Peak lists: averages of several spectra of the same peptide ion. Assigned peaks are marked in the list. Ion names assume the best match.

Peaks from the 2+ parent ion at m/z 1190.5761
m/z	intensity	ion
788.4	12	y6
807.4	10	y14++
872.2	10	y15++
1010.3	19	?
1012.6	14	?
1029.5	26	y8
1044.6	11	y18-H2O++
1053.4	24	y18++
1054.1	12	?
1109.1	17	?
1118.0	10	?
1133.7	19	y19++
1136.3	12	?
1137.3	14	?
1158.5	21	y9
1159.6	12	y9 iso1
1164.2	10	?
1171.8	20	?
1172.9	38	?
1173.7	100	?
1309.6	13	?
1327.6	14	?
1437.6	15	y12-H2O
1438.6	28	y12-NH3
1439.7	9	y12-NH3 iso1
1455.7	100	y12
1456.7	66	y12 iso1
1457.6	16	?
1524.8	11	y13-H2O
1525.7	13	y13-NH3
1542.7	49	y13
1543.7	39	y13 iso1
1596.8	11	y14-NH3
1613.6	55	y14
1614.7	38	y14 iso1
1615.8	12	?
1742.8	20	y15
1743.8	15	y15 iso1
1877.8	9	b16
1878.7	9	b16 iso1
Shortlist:
  NC[Carbamidomethyl]SYLEASPSLEQLREENLK - 99%
PTMs: carbamidomethylation on C2; Chemical formula: C100H162N28O37S; Calculated mass: 2379.1376 Da; Bond coverage: 10 of 19; Protein: Arginine--tRNA ligase, cytoplasmic (Rars1, P40329); Position in protein: 31-50; Order not shown by the fragments: S3-L5, P9-L11, Q13-L14, R15-E16, E17-K20

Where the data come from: Sample organism: Rattus norvegicus. Tandem mass spectra were obtained by CID. Fragments were measured at unit resolution, so match them within 0.5 m/z.